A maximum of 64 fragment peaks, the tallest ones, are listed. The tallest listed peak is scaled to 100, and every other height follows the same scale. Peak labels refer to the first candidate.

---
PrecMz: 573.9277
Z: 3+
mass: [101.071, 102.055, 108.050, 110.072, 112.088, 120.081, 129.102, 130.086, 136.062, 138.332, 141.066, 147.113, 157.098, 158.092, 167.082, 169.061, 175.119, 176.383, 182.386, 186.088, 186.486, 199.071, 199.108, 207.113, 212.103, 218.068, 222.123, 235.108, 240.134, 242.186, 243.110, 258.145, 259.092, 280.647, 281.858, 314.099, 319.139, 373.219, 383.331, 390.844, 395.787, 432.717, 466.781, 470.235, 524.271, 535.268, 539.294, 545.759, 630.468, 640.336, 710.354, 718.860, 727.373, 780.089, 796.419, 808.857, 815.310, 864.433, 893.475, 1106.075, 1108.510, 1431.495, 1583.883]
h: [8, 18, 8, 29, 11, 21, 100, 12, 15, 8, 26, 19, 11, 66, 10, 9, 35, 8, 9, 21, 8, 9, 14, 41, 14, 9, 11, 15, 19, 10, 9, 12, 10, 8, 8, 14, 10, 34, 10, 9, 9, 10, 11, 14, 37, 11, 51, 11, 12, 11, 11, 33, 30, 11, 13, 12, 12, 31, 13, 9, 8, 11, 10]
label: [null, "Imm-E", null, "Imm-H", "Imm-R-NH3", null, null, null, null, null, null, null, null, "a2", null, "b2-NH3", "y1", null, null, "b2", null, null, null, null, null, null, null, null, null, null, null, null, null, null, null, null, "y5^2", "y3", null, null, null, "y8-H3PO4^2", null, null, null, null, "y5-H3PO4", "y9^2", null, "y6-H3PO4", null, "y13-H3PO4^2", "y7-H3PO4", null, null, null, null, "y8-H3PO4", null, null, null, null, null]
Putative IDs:
#1 NADSEIKHSTPS[+79.9663]PTR (prob. 95%)
Calculated mass: 1718.7625 Da
Precursor mass error: -0.7 ppm
Intensity explained: 37%
Bond coverage: 5 of 14
Protein match: E3 SUMO-protein ligase RanBP2 (RANBP2, P49792)
Protein positions: 770-784
Taxon: Homo sapiens
Observed mass: 1718.761 Da
Residues whose order the peaks leave open: N1-A2, D3-I6, K7-T10, P11-S12, P13-T14

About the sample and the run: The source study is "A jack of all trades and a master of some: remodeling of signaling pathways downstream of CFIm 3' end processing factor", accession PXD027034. Sample species: Homo sapiens. Acquisition was done on Q Exactive HF.